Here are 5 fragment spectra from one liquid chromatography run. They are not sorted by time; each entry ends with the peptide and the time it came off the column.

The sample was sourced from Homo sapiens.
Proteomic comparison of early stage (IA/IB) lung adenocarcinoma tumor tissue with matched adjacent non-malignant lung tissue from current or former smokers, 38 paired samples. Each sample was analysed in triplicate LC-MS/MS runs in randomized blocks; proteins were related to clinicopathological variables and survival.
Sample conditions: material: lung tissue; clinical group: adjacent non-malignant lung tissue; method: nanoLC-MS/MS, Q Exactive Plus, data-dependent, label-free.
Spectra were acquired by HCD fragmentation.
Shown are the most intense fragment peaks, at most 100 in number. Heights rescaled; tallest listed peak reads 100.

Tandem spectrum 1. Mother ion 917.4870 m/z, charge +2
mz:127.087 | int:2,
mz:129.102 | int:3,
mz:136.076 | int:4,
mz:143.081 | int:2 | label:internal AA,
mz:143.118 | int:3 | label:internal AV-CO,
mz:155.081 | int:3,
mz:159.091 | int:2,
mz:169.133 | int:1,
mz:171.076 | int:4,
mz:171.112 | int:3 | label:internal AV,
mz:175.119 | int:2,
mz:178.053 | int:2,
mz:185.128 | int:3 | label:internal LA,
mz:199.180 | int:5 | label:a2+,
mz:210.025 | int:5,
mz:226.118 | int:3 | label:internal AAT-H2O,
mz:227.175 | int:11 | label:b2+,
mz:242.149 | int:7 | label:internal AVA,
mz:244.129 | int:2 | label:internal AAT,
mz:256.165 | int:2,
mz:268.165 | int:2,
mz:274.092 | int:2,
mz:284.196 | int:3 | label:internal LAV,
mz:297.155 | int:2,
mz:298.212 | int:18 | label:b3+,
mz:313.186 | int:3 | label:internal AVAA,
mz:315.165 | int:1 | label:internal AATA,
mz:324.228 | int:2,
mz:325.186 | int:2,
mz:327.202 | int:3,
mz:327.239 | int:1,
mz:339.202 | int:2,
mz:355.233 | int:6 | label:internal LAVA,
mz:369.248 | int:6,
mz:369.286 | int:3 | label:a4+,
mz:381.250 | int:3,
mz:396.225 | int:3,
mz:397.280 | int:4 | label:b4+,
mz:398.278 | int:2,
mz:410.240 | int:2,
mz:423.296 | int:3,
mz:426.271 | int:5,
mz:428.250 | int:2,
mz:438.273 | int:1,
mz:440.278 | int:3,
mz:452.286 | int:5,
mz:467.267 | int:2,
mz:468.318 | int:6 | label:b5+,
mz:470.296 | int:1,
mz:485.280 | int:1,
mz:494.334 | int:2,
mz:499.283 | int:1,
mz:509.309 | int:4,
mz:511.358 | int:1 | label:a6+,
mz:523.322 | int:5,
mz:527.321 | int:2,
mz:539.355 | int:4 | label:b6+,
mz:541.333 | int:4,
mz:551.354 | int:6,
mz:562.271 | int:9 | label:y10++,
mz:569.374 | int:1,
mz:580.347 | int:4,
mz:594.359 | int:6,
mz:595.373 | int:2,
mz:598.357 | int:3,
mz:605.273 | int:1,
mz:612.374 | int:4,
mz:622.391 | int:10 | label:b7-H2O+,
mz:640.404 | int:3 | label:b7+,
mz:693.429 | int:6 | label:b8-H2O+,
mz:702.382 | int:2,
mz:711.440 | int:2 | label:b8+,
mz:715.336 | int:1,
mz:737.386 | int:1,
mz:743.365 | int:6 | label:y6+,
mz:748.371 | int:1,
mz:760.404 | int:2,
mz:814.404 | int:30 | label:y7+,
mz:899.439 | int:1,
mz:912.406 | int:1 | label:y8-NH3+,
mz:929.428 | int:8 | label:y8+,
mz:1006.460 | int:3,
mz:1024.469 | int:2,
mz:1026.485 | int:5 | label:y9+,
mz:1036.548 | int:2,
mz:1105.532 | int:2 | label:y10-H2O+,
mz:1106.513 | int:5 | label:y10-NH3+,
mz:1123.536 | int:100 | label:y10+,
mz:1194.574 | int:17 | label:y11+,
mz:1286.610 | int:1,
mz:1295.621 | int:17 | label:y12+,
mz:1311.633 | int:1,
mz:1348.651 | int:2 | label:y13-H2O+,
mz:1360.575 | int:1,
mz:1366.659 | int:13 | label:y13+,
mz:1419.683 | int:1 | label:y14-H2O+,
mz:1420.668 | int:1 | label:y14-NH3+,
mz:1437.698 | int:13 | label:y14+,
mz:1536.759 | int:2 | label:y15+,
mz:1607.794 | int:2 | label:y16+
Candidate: LLAVAATAPPDAPNREEV
Est. probability: 0.99
tR = 61.8 min

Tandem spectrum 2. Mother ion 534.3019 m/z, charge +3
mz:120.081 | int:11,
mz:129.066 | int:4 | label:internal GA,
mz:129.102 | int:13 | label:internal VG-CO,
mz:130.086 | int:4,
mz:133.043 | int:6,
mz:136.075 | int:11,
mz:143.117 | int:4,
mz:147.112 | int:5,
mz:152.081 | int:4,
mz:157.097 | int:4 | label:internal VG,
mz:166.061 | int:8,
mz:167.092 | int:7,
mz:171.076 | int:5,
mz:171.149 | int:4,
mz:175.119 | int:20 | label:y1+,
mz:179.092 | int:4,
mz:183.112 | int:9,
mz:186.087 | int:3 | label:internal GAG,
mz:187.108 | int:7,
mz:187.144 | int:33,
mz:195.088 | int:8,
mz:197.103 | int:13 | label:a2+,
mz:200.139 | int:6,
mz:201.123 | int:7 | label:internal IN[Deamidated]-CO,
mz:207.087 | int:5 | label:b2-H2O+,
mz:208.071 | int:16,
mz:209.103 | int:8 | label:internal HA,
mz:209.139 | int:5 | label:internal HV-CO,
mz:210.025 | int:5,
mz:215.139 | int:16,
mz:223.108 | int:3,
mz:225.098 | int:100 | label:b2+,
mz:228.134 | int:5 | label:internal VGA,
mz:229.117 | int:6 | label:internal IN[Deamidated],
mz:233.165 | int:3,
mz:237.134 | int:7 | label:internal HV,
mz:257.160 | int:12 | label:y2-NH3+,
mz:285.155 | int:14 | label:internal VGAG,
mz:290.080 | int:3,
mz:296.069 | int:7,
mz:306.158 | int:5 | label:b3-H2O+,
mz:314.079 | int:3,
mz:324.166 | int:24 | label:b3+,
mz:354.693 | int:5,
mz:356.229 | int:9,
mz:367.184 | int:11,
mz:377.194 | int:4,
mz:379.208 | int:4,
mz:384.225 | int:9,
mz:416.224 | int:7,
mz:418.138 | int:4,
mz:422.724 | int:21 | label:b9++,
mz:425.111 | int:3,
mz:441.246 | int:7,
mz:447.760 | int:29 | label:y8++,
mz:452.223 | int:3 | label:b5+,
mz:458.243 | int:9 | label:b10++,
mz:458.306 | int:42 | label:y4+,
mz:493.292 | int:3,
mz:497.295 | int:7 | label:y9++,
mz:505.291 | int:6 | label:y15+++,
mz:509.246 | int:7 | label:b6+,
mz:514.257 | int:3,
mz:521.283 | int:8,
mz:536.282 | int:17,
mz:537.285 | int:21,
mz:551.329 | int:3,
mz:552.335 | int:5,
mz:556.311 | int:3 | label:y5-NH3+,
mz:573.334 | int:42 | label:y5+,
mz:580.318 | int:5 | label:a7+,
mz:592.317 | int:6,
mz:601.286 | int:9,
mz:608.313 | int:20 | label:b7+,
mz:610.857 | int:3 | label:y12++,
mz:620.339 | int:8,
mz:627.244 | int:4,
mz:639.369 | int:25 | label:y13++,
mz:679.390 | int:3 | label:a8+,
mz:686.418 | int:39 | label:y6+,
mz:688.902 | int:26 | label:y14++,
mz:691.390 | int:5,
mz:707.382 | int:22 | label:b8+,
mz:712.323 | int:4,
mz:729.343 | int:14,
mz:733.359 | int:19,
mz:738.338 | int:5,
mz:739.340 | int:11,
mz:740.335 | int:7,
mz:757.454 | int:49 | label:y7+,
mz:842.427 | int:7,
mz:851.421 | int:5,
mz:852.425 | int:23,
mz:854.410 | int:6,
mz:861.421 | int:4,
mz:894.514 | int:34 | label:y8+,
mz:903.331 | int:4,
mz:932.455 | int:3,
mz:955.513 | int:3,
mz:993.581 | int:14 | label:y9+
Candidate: SHVGAGVVHAIN[Deamidated]AIVR
Est. probability: 0.99
tR = 50.1 min

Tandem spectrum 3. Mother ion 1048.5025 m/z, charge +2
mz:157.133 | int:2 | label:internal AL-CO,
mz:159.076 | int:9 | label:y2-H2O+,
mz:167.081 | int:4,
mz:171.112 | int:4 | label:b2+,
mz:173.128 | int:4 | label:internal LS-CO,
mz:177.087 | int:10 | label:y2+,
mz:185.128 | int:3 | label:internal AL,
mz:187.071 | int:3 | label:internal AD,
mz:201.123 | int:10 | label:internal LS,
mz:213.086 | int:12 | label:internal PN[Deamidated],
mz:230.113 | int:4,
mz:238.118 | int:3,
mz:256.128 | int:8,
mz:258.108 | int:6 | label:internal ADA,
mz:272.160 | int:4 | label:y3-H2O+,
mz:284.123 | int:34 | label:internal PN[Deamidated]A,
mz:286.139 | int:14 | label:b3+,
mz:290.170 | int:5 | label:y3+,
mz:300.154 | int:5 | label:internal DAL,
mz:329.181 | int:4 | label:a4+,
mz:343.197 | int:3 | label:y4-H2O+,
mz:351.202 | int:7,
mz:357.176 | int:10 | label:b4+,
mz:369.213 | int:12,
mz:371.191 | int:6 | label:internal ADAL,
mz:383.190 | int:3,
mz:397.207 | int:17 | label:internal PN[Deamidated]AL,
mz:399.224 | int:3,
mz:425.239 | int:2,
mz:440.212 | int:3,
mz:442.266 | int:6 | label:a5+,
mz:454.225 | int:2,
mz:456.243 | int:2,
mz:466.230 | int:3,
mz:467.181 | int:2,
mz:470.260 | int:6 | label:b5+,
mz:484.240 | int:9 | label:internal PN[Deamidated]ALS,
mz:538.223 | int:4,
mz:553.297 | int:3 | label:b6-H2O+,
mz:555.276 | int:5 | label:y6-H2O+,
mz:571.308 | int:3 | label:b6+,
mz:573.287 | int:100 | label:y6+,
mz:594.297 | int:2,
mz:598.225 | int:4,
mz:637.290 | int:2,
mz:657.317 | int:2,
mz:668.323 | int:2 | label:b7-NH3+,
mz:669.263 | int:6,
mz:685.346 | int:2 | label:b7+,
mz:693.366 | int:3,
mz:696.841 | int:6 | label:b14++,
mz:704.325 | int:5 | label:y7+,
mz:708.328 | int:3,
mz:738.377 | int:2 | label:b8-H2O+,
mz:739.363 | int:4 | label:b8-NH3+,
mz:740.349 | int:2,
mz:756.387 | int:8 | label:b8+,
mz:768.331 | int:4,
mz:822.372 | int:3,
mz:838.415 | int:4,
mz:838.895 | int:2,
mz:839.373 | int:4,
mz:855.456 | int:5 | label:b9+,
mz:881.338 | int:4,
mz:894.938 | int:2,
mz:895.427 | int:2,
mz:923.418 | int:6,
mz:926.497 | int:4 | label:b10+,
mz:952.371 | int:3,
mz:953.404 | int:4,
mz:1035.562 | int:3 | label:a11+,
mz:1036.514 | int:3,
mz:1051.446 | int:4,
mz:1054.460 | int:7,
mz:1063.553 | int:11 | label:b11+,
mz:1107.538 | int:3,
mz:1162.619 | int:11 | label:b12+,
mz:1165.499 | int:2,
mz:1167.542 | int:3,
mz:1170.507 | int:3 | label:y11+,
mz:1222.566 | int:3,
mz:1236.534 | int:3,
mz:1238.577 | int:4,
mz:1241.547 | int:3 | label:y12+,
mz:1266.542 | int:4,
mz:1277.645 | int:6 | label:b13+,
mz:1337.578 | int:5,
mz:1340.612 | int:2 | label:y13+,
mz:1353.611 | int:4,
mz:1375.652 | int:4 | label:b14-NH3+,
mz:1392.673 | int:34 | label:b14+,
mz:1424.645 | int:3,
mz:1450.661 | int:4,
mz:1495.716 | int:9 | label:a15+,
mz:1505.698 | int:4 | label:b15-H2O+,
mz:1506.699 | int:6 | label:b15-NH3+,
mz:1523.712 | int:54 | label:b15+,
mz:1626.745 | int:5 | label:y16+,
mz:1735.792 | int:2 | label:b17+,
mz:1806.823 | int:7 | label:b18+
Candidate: VADALTNAVAHVDDMPN[Deamidated]ALSA
Est. probability: 0.99
tR = 83.3 min

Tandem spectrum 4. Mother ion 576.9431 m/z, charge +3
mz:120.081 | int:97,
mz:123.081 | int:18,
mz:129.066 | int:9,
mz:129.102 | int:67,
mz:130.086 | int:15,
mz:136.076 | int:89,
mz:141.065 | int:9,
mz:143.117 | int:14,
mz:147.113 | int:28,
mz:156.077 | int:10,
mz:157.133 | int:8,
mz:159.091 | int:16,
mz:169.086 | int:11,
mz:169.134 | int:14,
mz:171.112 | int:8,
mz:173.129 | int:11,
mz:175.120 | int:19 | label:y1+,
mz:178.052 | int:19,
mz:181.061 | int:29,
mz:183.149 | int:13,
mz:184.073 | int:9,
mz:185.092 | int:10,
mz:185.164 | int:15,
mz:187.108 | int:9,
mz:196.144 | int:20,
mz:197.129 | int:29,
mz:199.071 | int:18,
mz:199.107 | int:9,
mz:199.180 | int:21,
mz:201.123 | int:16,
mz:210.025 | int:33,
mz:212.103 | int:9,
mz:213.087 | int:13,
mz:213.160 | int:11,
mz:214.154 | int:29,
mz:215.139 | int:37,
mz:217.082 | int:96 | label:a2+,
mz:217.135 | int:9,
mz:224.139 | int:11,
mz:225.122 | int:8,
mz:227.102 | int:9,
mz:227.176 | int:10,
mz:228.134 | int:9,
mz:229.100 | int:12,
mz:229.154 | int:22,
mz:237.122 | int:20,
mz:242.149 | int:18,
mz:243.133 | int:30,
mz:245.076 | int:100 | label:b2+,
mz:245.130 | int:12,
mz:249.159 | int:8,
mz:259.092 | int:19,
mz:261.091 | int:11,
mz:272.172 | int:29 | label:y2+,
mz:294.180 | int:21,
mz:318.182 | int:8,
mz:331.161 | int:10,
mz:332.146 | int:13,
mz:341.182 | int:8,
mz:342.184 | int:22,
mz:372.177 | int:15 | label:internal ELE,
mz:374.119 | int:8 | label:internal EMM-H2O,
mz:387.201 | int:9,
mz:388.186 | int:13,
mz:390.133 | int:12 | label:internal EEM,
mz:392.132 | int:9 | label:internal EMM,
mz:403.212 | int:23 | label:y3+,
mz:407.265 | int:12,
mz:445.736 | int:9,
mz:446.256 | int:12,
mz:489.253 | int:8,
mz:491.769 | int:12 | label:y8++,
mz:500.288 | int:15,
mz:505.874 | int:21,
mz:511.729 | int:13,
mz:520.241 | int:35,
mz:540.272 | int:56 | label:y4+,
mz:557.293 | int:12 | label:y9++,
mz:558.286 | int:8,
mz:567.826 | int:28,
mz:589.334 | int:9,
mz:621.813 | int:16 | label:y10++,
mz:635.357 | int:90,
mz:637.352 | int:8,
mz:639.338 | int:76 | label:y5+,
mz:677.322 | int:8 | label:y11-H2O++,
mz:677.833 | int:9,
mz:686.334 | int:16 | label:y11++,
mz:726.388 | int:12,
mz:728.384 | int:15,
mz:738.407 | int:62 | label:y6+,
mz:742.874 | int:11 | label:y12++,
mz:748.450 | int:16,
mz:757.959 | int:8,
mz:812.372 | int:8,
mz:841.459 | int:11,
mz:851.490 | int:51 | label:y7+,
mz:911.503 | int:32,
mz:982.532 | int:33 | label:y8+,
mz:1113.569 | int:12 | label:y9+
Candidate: DELEEMMLVVHMPR
Est. probability: 0.99
tR = 92.2 min

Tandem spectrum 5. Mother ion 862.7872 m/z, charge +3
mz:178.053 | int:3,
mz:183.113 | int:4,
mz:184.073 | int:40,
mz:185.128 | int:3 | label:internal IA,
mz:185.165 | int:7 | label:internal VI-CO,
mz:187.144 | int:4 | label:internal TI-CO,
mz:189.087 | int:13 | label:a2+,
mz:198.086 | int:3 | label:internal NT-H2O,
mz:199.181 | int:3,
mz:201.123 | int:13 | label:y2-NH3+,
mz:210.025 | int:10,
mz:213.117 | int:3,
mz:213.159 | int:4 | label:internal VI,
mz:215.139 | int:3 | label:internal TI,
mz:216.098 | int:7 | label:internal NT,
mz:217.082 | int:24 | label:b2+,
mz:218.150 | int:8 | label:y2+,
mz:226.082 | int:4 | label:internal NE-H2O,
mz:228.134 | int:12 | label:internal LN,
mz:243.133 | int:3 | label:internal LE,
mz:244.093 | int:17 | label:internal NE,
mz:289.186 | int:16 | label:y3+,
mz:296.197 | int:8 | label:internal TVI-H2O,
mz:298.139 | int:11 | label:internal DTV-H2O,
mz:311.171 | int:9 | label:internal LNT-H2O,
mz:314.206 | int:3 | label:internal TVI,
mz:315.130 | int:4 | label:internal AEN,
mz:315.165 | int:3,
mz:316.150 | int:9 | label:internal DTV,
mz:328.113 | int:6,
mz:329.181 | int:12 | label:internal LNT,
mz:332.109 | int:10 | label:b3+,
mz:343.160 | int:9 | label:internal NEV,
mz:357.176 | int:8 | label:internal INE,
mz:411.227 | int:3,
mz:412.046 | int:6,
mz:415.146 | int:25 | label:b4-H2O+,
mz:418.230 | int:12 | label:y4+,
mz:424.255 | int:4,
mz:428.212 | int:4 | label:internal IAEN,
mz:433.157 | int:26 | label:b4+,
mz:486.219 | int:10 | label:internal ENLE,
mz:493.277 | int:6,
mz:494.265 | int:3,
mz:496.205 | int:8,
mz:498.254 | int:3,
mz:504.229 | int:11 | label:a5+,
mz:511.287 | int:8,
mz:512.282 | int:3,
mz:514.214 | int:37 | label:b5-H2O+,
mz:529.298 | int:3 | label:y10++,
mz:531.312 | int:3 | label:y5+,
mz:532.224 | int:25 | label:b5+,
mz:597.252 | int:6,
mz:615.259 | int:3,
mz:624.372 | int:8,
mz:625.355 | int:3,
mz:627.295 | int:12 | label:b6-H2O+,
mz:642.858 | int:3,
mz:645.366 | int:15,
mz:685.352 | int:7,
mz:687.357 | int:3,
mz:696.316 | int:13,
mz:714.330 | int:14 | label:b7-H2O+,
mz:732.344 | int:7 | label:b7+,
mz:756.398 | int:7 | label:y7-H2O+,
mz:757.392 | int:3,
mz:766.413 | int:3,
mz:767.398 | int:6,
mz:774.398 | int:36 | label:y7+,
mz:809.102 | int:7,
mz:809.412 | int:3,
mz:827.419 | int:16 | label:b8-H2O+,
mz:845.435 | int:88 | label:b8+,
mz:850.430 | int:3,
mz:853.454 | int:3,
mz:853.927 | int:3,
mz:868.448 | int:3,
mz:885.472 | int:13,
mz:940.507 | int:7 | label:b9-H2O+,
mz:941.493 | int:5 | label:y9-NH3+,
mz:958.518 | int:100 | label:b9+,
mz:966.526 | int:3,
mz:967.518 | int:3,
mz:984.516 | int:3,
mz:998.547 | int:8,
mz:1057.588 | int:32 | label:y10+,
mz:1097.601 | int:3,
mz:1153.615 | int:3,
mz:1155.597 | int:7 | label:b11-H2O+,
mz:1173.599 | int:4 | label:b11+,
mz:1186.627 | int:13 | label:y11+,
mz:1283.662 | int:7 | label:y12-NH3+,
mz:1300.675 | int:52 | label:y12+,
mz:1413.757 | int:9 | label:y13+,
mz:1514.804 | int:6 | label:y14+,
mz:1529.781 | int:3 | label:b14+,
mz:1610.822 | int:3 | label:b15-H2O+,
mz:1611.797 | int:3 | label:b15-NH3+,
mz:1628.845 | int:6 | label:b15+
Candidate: SEDTVISILNTINEVIAENLEAAK
Est. probability: 0.99
tR = 116.3 min